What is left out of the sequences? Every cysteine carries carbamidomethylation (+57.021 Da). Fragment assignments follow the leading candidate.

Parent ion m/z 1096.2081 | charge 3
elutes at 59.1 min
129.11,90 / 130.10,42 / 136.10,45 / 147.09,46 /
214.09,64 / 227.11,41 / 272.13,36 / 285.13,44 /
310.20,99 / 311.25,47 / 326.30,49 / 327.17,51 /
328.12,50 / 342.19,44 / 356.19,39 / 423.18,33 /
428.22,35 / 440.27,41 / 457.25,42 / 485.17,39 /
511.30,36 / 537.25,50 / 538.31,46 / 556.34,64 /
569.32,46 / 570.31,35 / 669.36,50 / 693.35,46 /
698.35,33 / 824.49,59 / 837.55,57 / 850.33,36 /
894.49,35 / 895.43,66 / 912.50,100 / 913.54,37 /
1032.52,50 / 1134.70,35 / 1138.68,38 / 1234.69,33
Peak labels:
- 912.50: b10
- 310.20: y2
- 129.11: y1-H2O
- 895.43: y8
- 556.34: b7
- 214.09: b3
- 824.49: y7
- 837.55: y15^2
- 669.36: b8
- 537.25: y4
- 1032.52: y9
- 693.35: y6
- 147.09: y1
- 136.10: Y immonium
- 285.13: b4
- 485.17: b6
- 356.19: b5
- 1138.68: b12
- 913.54: b10 M+1
- 894.49: b10-H2O
- 1234.69: y11
- 423.18: y3
Leading candidate: GGVAAEALKDPEVCTDPTQLTTHAMGVNIYK, confident
Molecular formula: C141H228N38O48S2 | Calculated monoisotopic mass: 3285.6010 Da | Mass error: +0.5 ppm | Intensity explained: 61% | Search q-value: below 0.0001 | From protein: Large ribosomal subunit protein mL54 (Mrpl54, Q9CPW3) | Residues: 46-76 | Observed mass: 3285.602 Da

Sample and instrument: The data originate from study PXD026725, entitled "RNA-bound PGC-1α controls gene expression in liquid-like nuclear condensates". The sample was taken from Mus musculus. The study asks how the C-terminal domain of the transcriptional coactivator PGC-1α binds RNA and assembles protein complexes in muscle cells. Recombinant His-tagged PGC-1α CTD was used to pull down interacting proteins from C2C12 myotube nuclear extracts, with or without RNase treatment, against no-bait controls; TMT proteomics was also performed. Proteolysis: trypsin. Fragment m/z values are accurate only to about 0.5.